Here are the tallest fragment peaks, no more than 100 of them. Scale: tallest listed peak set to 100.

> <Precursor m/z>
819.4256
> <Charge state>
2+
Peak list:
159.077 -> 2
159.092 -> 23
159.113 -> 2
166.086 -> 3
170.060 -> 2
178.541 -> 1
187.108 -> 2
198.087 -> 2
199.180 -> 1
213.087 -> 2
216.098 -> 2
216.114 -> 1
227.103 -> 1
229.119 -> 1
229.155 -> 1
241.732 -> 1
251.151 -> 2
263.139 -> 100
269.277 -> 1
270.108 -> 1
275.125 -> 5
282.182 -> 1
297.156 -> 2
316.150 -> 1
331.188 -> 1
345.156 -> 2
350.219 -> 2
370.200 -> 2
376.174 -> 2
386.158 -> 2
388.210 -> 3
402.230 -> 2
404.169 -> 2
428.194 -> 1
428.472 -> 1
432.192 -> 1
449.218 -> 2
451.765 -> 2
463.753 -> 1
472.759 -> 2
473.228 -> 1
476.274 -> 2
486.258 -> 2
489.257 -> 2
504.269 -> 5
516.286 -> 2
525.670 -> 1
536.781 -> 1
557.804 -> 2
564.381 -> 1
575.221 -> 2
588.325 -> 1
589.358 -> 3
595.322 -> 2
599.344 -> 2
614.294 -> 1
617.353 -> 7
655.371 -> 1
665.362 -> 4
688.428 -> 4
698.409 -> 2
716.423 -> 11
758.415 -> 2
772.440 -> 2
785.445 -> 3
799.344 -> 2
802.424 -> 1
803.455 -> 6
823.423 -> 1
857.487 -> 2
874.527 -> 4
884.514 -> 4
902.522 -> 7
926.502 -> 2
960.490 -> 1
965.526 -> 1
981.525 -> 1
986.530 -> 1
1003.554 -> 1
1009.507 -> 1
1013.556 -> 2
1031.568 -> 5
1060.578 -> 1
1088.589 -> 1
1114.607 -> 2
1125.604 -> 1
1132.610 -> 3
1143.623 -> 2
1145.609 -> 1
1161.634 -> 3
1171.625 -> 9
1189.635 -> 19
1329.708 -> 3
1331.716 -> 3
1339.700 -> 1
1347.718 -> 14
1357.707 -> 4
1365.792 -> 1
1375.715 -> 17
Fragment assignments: 166.086 (y1 +F); 263.139 (y2 +P); 449.218 (y3 +W); 504.269 (b4); 617.353 (b5 +L); 716.423 (b6 +V); 803.455 (b7 +S); 402.230 (b7++); 902.522 (b8 +V); 451.765 (b8++); 1031.568 (b9 +E); 516.286 (b9++); 1132.610 (b10 +T); 1189.635 (b11 +G); 595.322 (b11++); 1375.715 (b12 +W); 486.258 (b4-H2O); 599.344 (b5-H2O); 698.409 (b6-H2O); 785.445 (b7-H2O); 884.514 (b8-H2O); 1013.556 (b9-H2O); 1114.607 (b10-H2O); 557.804 (b10-H2O++); 1171.625 (b11-H2O); 1357.707 (b12-H2O); 476.274 (a4); 589.358 (a5); 688.428 (a6); 874.527 (a8); 1161.634 (a11); 1347.718 (a12); 159.077 (int. TG); 159.113 (int. VS-CO); 187.108 (int. VS); 229.119 (int. VE); 251.151 (int. HL); 275.125 (int. HH); 316.150 (int. SVE); 345.156 (int. TGW); 350.219 (int. HLV); 376.174 (int. THH); 388.210 (int. HHL); 489.257 (int. THHL); 159.092 (W immonium)
Sequences that fit:
  KTHHLVSVETGWPF | 0.99
PTMs: none
Elemental formula: C77H112N20O20
Monoisotopic mass: 1636.8362 Da
Error: +0.3 ppm
Matched intensity: 78%
Bond coverage: 10 of 13
From protein: Pyruvate dehydrogenase E1 component subunit beta, mitochondrial (pdhb-1, O44451)
Location: 277-290
Protein's organism: Caenorhabditis elegans
Measured neutral mass: 1636.837 Da
Residues the ladder does not order: K1-H4

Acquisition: Biological source: Caenorhabditis elegans. Recorded for this sample: strain: syp-4::ha(ie29); gfp::cosa-1(meIs8); genotype: HA-tagged SYP-4, GFP-tagged COSA-1; material: meiotic nuclei from germline; time: young adult (48 hours after L1); medium: peptone-enriched nematode growth medium with E. coli OP50; treatment: bait: anti-HA antibody (SYP-4::HA); extract: anti-HA immunoprecipitation, in-gel digestion. enzyme=chymotrypsin.